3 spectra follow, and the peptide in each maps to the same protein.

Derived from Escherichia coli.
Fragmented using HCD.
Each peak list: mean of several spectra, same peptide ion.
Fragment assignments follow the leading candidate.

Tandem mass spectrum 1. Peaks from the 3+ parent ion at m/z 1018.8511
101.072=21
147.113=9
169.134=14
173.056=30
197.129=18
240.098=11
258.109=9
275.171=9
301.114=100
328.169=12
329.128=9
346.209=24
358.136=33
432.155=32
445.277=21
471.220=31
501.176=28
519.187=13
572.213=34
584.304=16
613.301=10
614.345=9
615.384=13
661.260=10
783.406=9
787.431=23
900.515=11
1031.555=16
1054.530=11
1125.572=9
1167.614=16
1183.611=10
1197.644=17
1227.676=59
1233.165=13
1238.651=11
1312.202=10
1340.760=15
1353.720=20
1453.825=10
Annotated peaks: 101.072 [imm. Q] | 147.113 [y(1)] | 169.134 [PV-CO internal] | 173.056 [b(1)] | 197.129 [PV internal] | 275.171 [y(2)] | 301.114 [b(2)] | 328.169 [PVM internal] | 346.209 [y(3)] | 432.155 [b(3)] | 445.277 [y(4)] | 501.176 [b(4)-H2O] | 519.187 [b(4)] | 572.213 [b(5)-H2O] | 613.301 [PVMLGD internal] | 614.345 [y(12)^2+] | 615.384 [y(6)] | 661.260 [b(6)] | 787.431 [y(8)] | 900.515 [y(9)] | 1031.555 [y(10)] | 1197.644 [y(24)^2+] | 1227.676 [y(12)] | 1233.165 [y(25)^2+] | 1312.202 [y(27)^2+] | 1340.760 [y(13)]
Top candidate: (carb)-EQMSAAGFTLAGADHAIIPVMLGDAVVAQK
Assignment confidence: 99%

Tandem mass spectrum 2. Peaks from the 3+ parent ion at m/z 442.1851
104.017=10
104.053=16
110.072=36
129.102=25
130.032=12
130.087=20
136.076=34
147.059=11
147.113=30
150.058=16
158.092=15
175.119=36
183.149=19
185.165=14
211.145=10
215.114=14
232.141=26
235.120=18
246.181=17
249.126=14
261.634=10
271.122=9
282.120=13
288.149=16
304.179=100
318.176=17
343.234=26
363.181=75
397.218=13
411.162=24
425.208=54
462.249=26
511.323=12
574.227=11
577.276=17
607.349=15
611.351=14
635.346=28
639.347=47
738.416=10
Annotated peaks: 104.053 [imm. M] | 110.072 [imm. H] | 136.076 [imm. Y] | 158.092 [y(1)-NH3] | 175.119 [y(1)] | 215.114 [y(2)-NH3] | 232.141 [y(2)] | 282.120 [b(3)] | 363.181 [y(3)] | 411.162 [b(4)] | 462.249 [y(4)] | 574.227 [b(5)] | 577.276 [y(5)]
Top candidate: GSHEYC(pam)DVMGR
Assignment confidence: 99%

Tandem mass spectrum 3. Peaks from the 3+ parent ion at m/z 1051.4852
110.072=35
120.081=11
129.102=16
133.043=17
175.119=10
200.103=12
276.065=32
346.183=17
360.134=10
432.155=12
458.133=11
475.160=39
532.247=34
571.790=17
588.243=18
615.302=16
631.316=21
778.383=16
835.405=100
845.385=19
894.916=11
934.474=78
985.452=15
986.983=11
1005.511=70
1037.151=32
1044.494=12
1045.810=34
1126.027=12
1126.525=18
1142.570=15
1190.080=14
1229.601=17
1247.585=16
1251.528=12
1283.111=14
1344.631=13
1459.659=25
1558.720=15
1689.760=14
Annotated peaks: 110.072 [imm. H] | 120.081 [imm. F] | 133.043 [imm. C(cam)] | 175.119 [y(1)] | 200.103 [b(2)] | 276.065 [C(cam)D internal] | 346.183 [y(3)] | 360.134 [b(3)] | 475.160 [b(4)] | 532.247 [y(5)] | 571.790 [y(11)^2+] | 588.243 [b(5)] | 615.302 [y(12)^2+] | 631.316 [y(6)] | 778.383 [y(7)] | 835.405 [y(8)] | 845.385 [y(16)^2+] | 894.916 [y(17)^2+] | 934.474 [y(9)] | 986.983 [y(19)^2+] | 1005.511 [y(10)] | 1044.494 [y(20)^2+] | 1045.810 [parent-NH3^3+] | 1126.027 [y(21)^2+] | 1126.525 [y(21)^2+ isotope] | 1142.570 [y(11)] | 1190.080 [y(22)^2+] | 1229.601 [y(12)] | 1247.585 [y(23)^2+] | 1251.528 [b(11)] | 1283.111 [y(24)^2+] | 1344.631 [y(13)] | 1459.659 [y(14)] | 1558.720 [y(15)] | 1689.760 [y(16)]
Top candidate: (carb)-GVC(cam)DLADKYDALVMVDDSHAVGFVGENGR
Assignment confidence: 99%

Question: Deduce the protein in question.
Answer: 2-amino-3-ketobutyrate coenzyme A ligase (kbl, P0AB77).

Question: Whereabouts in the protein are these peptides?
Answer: GVCDLADKYDALVMVDDSHAVGFVGENGR (195-223), GSHEYCDVMGR (224-234), EQMSAAGFTLAGADHAIIPVMLGDAVVAQK (311-340).

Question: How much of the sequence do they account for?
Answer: Coverage 18% (70/398 residues).